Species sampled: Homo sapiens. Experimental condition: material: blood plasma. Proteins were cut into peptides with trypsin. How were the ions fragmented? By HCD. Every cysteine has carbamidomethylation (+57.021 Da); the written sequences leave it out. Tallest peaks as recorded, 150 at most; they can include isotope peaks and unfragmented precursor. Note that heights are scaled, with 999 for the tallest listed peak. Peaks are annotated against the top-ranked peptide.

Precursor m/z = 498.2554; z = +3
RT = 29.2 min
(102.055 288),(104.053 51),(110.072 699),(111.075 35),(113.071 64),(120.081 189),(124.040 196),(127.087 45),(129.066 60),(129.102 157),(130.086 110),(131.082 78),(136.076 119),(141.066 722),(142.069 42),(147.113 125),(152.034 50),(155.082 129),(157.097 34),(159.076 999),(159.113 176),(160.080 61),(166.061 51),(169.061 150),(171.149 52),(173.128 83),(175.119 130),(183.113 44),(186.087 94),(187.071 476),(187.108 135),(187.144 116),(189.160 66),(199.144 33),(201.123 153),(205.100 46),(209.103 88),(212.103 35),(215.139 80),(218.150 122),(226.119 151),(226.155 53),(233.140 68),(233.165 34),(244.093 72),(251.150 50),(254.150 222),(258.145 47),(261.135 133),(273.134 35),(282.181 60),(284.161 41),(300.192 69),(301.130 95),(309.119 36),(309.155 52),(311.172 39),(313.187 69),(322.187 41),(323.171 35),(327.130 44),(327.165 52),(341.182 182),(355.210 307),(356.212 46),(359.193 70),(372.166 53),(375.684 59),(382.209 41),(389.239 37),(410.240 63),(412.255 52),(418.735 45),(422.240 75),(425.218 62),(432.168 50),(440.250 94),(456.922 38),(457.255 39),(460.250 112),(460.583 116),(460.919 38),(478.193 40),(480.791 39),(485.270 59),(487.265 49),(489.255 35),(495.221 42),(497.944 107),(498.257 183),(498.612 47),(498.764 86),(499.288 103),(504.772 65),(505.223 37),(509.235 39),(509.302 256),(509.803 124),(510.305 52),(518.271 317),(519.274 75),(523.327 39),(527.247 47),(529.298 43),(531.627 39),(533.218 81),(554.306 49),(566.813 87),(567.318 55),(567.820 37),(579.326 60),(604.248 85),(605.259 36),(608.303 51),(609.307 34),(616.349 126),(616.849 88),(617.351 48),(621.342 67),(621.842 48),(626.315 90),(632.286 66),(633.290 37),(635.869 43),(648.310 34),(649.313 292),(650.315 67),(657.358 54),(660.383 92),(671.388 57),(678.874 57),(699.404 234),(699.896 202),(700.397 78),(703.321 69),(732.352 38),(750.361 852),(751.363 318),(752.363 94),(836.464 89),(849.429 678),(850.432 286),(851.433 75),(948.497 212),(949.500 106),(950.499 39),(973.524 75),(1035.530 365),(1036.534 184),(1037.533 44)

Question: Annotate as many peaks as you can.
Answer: 104.053: immonium M, 110.072: immonium H, 111.075: immonium H iso1, 129.102: y1-H2O+, 130.086: y1-NH3+, 136.076: immonium Y, 147.113: y1+, 159.076: a2+, 159.113: internal SV-CO, 160.080: a2+ iso1, 169.061: b2-H2O+, 171.149: internal VV-CO, 187.071: b2+, 187.108: internal SV, 187.144: internal TL-CO, 199.144: internal VV, 201.123: y2-NH3+, 209.103: internal HA, 215.139: internal TL, 218.150: y2+, 244.093: b3+, 273.134: internal YH-CO, 282.181: internal LSV-H2O, 300.192: internal LSV, 301.130: internal YH, 327.130: b4-H2O+, 355.210: y3+, 356.212: y3+ iso1, 359.193: internal GTLS, 372.166: internal YHA, 375.684: y6++, 425.218: y7++, 432.168: internal MYH, 498.257: precursor+++, 518.271: y4+, 519.274: y4+ iso1, 527.247: b6-H2O+, 533.218: internal TMYH, 626.315: b7-H2O+, 632.286: y5-NH3+, 633.290: y5-NH3+ iso1, 649.313: y5+, 650.315: y5+ iso1, 732.352: y6-H2O+, 750.361: y6+, 751.363: y6+ iso1, 752.363: y6+ iso2, 849.429: y7+, 850.432: y7+ iso1, 851.433: y7+ iso2, 948.497: y8+, 949.500: y8+ iso1, 950.499: y8+ iso2, 1035.530: y9+, 1036.534: y9+ iso1, 1037.533: y9+ iso2

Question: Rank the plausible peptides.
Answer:
#1 GQ(+0.98)GTLSVVTMYHAK | 99%